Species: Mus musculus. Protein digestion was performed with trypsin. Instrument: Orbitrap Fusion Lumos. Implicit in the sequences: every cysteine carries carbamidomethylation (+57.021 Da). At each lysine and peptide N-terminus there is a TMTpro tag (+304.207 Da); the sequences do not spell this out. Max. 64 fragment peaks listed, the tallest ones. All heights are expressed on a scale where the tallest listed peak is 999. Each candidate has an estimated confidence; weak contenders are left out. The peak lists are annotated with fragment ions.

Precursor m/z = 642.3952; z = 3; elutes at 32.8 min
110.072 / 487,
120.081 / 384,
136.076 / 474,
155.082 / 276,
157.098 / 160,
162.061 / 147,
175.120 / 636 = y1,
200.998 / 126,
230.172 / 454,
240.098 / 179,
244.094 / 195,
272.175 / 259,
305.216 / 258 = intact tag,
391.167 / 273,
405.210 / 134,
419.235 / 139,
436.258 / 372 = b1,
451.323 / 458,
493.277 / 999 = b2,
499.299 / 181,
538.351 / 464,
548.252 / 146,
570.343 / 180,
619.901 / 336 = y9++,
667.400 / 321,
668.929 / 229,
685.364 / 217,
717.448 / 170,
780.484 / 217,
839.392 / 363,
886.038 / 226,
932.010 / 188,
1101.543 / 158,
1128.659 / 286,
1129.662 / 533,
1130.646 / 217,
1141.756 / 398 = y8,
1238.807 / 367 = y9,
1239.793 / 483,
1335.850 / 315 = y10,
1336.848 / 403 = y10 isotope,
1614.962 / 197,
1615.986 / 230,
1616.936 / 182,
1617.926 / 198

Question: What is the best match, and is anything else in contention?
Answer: MGPPPPGGLPIKR [99%]